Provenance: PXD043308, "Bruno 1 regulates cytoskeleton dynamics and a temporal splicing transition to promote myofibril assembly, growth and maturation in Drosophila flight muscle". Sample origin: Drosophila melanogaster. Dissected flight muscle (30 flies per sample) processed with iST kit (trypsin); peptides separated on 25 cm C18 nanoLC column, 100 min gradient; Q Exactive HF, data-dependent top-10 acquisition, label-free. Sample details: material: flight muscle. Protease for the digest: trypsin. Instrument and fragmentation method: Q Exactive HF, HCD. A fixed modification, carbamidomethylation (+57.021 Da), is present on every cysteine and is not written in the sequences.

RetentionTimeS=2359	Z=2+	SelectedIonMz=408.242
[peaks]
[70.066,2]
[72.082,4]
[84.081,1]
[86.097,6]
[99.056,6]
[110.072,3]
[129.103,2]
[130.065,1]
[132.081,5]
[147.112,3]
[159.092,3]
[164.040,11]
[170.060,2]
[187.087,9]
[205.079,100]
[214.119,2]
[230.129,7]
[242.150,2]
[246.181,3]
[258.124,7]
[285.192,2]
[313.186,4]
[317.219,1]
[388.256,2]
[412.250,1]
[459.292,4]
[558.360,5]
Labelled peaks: 147.112 (y1), 246.181 (y2), 317.219 (y3), 388.256 (y4), 459.292 (y5), 558.360 (y6), 258.124 (b2), 129.103 (y1-H2O), 230.129 (a2), 72.082 (immonium V), 84.081 (immonium K-NH3), 159.092 (immonium W)
Likeliest peptide: AWVAAAVK
Posterior probability: 0.99
Molecular formula: C39H62N10O9 | Calculated monoisotopic mass: 814.4701 Da | Matched intensity: 20% | Bonds covered: 6 of 7 | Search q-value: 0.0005 | Order not shown by the fragments: A1-W2